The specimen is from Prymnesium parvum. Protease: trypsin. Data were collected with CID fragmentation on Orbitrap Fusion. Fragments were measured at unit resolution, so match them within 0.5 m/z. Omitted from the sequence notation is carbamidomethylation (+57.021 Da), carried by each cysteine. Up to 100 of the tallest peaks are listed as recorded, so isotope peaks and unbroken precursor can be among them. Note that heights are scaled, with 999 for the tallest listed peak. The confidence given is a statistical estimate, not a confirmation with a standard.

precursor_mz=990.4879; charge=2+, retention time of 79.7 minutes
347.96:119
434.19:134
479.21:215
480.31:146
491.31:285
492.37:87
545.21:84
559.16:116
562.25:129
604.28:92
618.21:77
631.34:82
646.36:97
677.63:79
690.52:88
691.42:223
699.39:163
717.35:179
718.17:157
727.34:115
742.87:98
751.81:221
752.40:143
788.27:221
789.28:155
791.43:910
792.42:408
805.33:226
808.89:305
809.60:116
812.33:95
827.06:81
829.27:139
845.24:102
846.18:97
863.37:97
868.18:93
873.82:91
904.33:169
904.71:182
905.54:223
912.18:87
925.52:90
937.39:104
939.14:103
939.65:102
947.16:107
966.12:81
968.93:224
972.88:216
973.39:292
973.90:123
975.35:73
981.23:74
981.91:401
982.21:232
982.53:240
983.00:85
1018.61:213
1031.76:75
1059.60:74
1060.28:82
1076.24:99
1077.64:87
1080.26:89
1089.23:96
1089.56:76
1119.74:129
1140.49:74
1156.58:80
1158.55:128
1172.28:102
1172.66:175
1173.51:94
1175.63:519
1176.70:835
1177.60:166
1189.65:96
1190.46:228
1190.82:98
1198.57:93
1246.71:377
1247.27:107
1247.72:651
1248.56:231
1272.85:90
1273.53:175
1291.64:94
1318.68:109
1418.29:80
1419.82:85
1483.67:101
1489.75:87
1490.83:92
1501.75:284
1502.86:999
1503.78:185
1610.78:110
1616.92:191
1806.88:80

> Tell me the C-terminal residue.
Arginine, R.

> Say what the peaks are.
434.19: y_4; 479.21: b_4; 491.31: y_5; 492.37: y_5 isotope; 559.16: b_5-NH3; 562.25: y_6; 646.36: b_6-NH3; 690.52: y_7; 717.35: b_7-NH3; 788.27: b_8-NH3; 791.43: y_8; 792.42: y_8 isotope; 805.33: b_8; 808.89: y_17++; 981.91: p-H2O++; 1059.60: b_11-NH3; 1172.66: b_12-NH3; 1173.51: b_12-NH3 isotope; 1175.63: y_12; 1189.65: b_12; 1246.71: y_13; 1273.53: b_13-NH3; 1489.75: b_15; 1490.83: b_15 isotope; 1501.75: y_16

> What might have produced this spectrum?
NSYNPSAAGTLITQAGSATR
Confidence: confident
Competing matches: none close

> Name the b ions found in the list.
b4, b8, b12 and b15.

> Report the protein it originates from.
Aspartokinase (AB1Y20_004895, A0AB34IY15), residues 323 to 342.

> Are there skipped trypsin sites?
No site was missed.